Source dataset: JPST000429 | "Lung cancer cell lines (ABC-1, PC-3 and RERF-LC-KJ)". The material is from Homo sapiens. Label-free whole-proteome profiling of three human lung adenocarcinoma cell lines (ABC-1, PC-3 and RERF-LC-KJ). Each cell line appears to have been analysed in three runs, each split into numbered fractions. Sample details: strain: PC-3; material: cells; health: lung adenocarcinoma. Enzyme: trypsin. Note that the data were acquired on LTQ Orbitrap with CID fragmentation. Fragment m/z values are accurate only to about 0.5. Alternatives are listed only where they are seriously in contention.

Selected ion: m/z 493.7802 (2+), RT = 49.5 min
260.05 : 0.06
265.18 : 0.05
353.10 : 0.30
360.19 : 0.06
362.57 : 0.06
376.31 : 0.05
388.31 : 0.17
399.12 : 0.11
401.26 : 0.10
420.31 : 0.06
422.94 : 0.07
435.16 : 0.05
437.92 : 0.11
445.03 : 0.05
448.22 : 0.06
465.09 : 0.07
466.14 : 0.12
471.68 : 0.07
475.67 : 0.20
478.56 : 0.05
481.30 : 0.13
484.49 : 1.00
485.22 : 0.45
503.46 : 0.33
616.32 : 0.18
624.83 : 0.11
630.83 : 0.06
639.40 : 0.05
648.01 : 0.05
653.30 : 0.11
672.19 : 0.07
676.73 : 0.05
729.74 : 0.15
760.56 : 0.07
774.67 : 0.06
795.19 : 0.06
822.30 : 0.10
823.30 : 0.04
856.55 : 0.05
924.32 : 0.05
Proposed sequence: EQILDQLK
P(correct): 0.99
Formula: C43H75N11O15; Monoisotopic mass: 985.5444 Da; Precursor mass error: +1.5 ppm; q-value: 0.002; Neutral mass: 985.546 Da; Stretches of unproven order: E1-Q2, Q6-K8
Peaks accounted for: b4 = 484.49 | prec-H2O(2+) = 485.22 | y4 = 503.46 | y5 = 616.32 | y3 = 388.31 | y6 = 729.74